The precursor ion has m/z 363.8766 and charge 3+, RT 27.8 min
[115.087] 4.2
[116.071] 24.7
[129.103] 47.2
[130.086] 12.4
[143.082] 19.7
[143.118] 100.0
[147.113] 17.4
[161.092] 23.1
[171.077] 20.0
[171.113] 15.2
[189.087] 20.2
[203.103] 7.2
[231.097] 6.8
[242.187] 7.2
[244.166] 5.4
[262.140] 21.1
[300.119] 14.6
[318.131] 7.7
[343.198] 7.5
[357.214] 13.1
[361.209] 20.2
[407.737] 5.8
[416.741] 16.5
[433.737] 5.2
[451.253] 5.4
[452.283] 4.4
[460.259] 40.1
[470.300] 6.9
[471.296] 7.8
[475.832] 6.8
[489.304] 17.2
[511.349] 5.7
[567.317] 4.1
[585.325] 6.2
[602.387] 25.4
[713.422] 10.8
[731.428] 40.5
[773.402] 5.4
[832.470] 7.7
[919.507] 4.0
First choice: AVSTEIKVDK
Certainty: 99%
PTMs: none | Share of listed intensity explained: 86% | From protein: NAD-capped RNA hydrolase NUDT12 (NUDT12, Q9BQG2) | Position in protein: 404-413 | Protein's organism: Homo sapiens | Observed mass: 1088.608 Da
Labelled peaks:
  147.113 y1
  262.140 y2
  361.209 y3
  489.304 y4
  602.387 y5
  731.428 y6
  832.470 y7
  416.741 y7 2+
  919.507 y8
  460.259 y8 2+
  171.113 b2
  129.103 y1-H2O
  130.086 y1-NH3
  343.198 y3-H2O
  471.296 y4-H2O
  713.422 y6-H2O
  357.214 y6-H2O 2+
  407.737 y7-H2O 2+
  451.253 y8-H2O 2+
  143.118 a2
  161.092 internal ST-CO
  171.077 internal ST-H2O
  189.087 internal ST
  203.103 internal TE-CO
  231.097 internal TE
  242.187 internal IK
  300.119 internal STE-H2O
  318.131 internal STE
  470.300 internal EIKV

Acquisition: The analysed material came from Homo sapiens. Tandem mass spectra were obtained by HCD.